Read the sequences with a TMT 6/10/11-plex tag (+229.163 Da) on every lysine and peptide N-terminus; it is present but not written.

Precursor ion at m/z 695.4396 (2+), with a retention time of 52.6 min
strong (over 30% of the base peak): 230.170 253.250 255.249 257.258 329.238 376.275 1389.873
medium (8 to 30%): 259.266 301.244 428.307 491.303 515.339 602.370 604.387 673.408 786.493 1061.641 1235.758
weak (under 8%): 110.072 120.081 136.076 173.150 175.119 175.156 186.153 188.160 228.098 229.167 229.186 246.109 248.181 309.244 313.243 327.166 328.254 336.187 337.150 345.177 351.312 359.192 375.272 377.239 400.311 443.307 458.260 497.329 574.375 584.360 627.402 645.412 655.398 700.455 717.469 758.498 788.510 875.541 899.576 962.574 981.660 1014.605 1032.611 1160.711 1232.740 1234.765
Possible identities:
  VVSSAIIDK, 99%
Share of listed intensity explained: 54%
Bond coverage: 8 of 8
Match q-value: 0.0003
Observed mass: 1388.865 Da
Order not shown by the fragments: none
Fragment assignments: {"tag ion": 230.170, "y1": 376.275, "b1": 329.238, "p": 1389.873, "a1": 301.244, "b5": 673.408, "b2": 428.307, "b6": 786.493, "b4": 602.370, "y3": 604.387, "y2": 491.303, "y8": 1061.641, "b3": 515.339, "y7": 962.574, "y4": 717.469, "b8": 1014.605, "b5-18": 655.398, "a5": 645.412, "y6": 875.541, "b4-18": 584.360, "a2": 400.311, "a4": 574.375, "b7": 899.576, "y5": 788.510, "internal SSAI": 359.192, "internal SSA": 246.109, "internal VSSA": 345.177, "a6": 758.498, "b3-18": 497.329, "internal SSA-18": 228.098}

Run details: The analysed material came from Lathyrus oleraceus subsp. oleraceus. Protease: trypsin. MS instrument: Q Exactive.